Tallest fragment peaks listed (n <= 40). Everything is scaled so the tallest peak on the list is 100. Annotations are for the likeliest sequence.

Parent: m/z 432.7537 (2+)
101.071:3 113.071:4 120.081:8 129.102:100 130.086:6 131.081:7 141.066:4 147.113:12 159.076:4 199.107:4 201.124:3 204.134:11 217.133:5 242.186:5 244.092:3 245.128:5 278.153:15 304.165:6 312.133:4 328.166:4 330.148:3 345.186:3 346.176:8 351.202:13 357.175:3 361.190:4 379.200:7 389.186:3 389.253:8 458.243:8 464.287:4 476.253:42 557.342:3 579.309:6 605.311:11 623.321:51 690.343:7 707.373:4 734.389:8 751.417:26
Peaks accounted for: 147.113: y1, 278.153: y2, 379.200: y3, 476.253: y4, 623.321: y5, 751.417: y6, 242.186: b2, 389.253: b3, 129.102: y1-H2O, 130.086: y1-NH3, 361.190: y3-H2O, 458.243: y4-H2O, 605.311: y5-H2O, 734.389: y6-NH3, 199.107: int PT, 217.133: int FP-CO, 245.128: int FP, 328.166: int FPT-H2O, 330.148: int PTM, 346.176: int FPT, 120.081: Imm-F
Plausible peptides:
1) IKFPTMK | 0.99
Modifications: none
Molecular formula: C41H69N9O9S
Calculated mass: 863.4939 Da
Mass error: -1.2 ppm
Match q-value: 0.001
Precursor neutral mass: 863.493 Da

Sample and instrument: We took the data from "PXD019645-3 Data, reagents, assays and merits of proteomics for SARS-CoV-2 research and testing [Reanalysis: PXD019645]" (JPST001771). Peptides were generated by digestion with trypsin. The mass spectrometer was Orbitrap Fusion Lumos.